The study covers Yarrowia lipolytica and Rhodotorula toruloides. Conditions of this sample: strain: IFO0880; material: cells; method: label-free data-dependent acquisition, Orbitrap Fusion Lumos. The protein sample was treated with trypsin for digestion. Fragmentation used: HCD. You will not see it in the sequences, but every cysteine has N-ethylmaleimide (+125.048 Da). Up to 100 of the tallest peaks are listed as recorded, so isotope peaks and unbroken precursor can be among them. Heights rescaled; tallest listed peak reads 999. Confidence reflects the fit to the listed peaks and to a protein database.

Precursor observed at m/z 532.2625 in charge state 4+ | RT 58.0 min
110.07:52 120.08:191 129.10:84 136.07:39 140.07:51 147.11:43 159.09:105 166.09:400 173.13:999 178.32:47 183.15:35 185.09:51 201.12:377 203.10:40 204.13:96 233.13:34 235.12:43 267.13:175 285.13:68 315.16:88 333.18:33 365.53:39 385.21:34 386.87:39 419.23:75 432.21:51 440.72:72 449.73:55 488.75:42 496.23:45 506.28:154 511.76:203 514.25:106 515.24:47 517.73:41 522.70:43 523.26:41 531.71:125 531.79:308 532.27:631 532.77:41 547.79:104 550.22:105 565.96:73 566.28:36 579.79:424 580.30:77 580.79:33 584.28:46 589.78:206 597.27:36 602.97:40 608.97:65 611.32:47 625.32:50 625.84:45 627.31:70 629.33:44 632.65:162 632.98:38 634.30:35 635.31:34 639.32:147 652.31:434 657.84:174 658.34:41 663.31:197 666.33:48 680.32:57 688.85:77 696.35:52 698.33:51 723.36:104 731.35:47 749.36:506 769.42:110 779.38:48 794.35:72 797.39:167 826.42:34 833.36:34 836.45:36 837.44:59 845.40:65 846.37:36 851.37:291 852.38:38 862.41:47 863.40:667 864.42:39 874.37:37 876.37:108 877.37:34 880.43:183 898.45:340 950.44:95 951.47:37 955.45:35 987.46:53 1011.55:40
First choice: ETAEHIMGVM[+15.9949]IESHLVEGK
Est. probability: 99%
Mods: oxidation on M10
Elemental formula: C90H148N24O31S2
Monoisotopic mass: 2125.0184 Da
Precursor mass error: +1.2 ppm
Bonds covered: 14 of 18
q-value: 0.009
Neutral mass: 2125.021 Da
Peak identities:
| m/z | ion |
|---|---|
| 579.79 | y10^2+ |
| 851.37 | b8-H2O |
| 663.31 | b6-H2O |
| 657.84 | y12^2+ |
| 632.65 | y17^3+ |
| 506.28 | y9^2+ |
| 769.42 | y7 |
| 550.22 | b5-H2O |
| 723.36 | y13^2+ |
| 547.79 | y10-CH4SO^2+ |
| 204.13 | y2 |
| 950.44 | b9-H2O |
| 315.16 | y3-H2O |
| 129.10 | y1-H2O |
| 580.30 | y10^2+ iso1 |
| 565.96 | y15^3+ |
| 440.72 | y8-H2O^2+ |
| 794.35 | b7-H2O |
| 608.97 | y16^3+ |
| 449.73 | y8^2+ |
| 110.07 | immonium H |
| 666.33 | y18^3+ |
| 625.84 | y12-CH4SO^2+ |
| 629.33 | y11^2+ |
| 147.11 | y1 |
| 658.34 | y12^2+ iso1 |
| 203.10 | a2 |
| 1011.55 | y9 |
| 386.87 | y10^3+ |
| 632.98 | y17^3+ iso1 |
| 385.21 | y7^2+ |
| 333.18 | y3 |